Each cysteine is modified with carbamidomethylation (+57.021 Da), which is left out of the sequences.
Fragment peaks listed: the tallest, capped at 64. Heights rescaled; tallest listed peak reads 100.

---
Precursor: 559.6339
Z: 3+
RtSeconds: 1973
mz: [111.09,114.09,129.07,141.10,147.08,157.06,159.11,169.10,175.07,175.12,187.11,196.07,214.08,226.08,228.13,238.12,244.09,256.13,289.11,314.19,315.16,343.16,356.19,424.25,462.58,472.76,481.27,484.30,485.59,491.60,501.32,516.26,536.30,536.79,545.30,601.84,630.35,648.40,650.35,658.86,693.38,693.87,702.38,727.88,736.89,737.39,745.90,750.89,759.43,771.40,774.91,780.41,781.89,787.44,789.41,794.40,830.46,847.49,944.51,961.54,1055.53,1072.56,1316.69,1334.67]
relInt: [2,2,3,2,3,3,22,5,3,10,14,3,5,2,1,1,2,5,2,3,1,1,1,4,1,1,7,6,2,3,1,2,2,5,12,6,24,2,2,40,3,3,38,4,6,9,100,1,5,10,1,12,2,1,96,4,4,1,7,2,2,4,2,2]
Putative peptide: VSSSGGLQNAQFGIRR
Estimated probability: 0.99
Modified residues: none
Calculated monoisotopic mass: 1675.8754 Da
Mass error: +2.7 ppm
Stretches of unproven order: A10-Q11, G13-R15
Fragment assignments: {"internal SS-CO": 147.08, "internal SS-H2O": 157.06, "a2": 159.11, "b2-H2O": 169.10, "internal SS": 175.07, "y1": 175.12, "b2": 187.11, "internal GGL": 228.13, "b3-H2O": 256.13, "internal SSGG": 289.11, "y2-NH3": 314.19, "b4-H2O": 343.16, "internal LQN": 356.19, "y7^2": 424.25, "y8-NH3^2": 472.76, "y8^2": 481.27, "y4-NH3": 484.30, "y4": 501.32, "y9-NH3^2": 536.79, "y9^2": 545.30, "y10^2": 601.84, "y11^2": 630.35, "y5": 648.40, "y12-NH3^2": 650.35, "y12^2": 658.86, "y13-H2O^2": 693.38, "y13-NH3^2": 693.87, "y13^2": 702.38, "y14-H2O^2": 736.89, "y14-NH3^2": 737.39, "y14^2": 745.90, "y6-NH3": 759.43, "y15-H2O^2": 780.41, "y15^2": 789.41, "y7-NH3": 830.46, "y7": 847.49, "y8-NH3": 944.51, "y8": 961.54, "y9-NH3": 1072.56}

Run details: Species sampled: Homo sapiens. Protein digestion was performed with trypsin. Fragmentation mode: HCD.